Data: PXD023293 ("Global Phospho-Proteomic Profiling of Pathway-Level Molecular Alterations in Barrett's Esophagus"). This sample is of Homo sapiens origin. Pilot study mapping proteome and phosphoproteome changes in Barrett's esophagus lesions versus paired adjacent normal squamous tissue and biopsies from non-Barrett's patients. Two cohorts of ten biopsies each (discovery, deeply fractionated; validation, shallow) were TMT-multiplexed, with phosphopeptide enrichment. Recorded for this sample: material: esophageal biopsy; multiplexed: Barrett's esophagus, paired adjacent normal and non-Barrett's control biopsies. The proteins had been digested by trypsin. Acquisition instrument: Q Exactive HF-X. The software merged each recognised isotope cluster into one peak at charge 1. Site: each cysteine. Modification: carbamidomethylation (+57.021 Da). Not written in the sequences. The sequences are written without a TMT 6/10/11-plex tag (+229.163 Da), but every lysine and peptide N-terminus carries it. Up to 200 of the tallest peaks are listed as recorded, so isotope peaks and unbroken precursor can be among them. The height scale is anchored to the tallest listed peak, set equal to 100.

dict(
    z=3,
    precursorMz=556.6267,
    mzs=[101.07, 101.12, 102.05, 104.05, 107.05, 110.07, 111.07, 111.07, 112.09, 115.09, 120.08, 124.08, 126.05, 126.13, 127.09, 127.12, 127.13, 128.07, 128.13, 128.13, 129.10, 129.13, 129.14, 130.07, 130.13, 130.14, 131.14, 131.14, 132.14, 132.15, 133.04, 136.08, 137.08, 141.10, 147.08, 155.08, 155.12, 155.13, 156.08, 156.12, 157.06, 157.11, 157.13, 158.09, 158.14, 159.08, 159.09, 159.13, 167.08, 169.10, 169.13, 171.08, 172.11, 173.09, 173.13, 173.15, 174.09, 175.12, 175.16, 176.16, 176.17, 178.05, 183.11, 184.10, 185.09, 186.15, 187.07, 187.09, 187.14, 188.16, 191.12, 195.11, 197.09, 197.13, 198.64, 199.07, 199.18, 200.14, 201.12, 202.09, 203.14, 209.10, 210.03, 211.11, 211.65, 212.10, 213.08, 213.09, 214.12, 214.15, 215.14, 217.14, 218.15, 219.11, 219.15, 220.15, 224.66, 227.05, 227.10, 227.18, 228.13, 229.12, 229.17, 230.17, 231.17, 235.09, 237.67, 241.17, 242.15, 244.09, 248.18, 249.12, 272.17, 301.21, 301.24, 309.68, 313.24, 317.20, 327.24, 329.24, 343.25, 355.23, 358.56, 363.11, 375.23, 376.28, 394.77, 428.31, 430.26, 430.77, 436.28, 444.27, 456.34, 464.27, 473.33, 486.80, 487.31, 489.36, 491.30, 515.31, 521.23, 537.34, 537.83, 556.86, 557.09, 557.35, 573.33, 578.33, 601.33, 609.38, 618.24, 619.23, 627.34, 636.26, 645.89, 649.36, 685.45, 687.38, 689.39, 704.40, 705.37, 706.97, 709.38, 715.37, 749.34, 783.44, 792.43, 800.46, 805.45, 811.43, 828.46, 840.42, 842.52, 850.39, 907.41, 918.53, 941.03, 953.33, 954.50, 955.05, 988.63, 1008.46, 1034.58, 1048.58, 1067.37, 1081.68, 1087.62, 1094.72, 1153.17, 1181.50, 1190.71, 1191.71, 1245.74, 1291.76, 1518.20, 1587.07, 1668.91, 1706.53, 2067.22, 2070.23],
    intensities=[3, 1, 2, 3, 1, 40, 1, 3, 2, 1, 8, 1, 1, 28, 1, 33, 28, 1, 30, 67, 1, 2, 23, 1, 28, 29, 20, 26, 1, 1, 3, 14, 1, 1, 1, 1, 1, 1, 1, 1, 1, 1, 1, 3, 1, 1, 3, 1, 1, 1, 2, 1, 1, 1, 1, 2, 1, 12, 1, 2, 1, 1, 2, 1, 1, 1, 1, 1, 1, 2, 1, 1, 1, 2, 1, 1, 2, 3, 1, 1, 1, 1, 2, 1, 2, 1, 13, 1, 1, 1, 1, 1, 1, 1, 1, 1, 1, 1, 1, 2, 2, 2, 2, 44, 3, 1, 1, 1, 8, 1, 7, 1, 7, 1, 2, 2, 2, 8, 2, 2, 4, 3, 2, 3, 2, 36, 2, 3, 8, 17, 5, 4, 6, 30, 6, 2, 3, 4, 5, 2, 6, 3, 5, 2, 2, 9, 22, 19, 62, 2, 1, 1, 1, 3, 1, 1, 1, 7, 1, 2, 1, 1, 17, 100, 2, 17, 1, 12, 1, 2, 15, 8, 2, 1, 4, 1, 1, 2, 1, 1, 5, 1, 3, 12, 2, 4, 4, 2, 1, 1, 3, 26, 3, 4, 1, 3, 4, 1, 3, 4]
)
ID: SFHNLMMSDK (0.99)
PTMs: only the fixed ones | Chemical formula: C67[13C]8H120N16[15N]2O20S2 | Calculated monoisotopic mass: 1666.8577 Da | Precursor error: +0.4 ppm | Share of listed intensity explained: 66% | Backbone bonds with an ion: 9 of 9 | From protein: Inositol 1,4,5-trisphosphate-gated calcium channel ITPR3 (ITPR3, Q14573) | Protein positions: 1771-1780
Assigned peaks:
  376.28 y1
  491.30 y2
  578.33 y3
  709.38 y4
  840.42 y5
  317.20 b1
  464.27 b2
  601.33 b3
  715.37 b4
  828.46 b5
  811.43 b5-NH3
  436.28 a2
  573.33 a3
  687.38 a4
  800.46 a5
  200.14 int NL-CO
  228.13 int NL
  104.05 M immonium
  110.07 H immonium
  120.08 F immonium
  230.17 intact tag
  126.13 reporter
  127.12 reporter
  127.13 reporter
  128.13 reporter
  128.13 reporter
  129.13 reporter
  129.14 reporter
  130.13 reporter
  130.14 reporter
  131.14 reporter
  131.14 reporter
  111.07 H immonium+i
  132.14 reporter+i
  132.15 reporter+i
  231.17 intact tag+i